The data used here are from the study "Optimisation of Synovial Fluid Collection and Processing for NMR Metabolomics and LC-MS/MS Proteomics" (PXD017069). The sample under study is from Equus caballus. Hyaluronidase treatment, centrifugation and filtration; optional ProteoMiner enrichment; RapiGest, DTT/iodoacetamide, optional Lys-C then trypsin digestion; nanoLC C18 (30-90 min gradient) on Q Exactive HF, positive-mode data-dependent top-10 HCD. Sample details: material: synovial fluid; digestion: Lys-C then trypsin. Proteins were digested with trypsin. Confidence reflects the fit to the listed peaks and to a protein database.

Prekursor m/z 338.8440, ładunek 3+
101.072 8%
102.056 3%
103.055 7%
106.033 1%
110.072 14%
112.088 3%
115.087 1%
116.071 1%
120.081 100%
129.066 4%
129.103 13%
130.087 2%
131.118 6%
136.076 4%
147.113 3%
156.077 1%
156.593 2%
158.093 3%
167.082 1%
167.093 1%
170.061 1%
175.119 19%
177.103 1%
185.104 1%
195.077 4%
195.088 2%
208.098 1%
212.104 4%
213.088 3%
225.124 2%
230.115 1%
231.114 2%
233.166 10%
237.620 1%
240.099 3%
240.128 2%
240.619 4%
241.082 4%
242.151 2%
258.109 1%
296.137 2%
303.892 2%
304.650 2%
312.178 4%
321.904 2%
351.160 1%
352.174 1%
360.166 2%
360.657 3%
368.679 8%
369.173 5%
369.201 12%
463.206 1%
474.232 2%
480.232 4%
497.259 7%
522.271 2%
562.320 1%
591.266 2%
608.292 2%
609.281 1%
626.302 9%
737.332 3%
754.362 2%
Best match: FLQEQGHR
Estimated probability: 99%
Molecular formula: C44H67N15O13; Calculated mass: 1013.5043 Da; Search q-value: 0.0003; Neutral mass: 1013.510 Da
Ion assignments:
y1: 175.12
y2: 312.18
y2^2: 156.59
y3: 369.20
y3^2: 185.10
y4: 497.26
y5: 626.30
y6: 754.36
y1-NH3: 158.09
y3-NH3: 352.17
y4-NH3: 480.23
y4-NH3^2: 240.62
y5-H2O: 608.29
y5-NH3: 609.28
y5-H2O^2: 304.65
y6-NH3: 737.33
y6-H2O^2: 368.68
y6-NH3^2: 369.17
a2: 233.17
internal GH-CO: 167.09
internal GH: 195.09
internal QE-CO: 230.12
internal QE-H2O: 240.10
internal LQ: 242.15
internal QE: 258.11
immonium Q: 101.07
immonium E: 102.06
immonium H: 110.07
immonium R-NH3: 112.09
immonium F: 120.08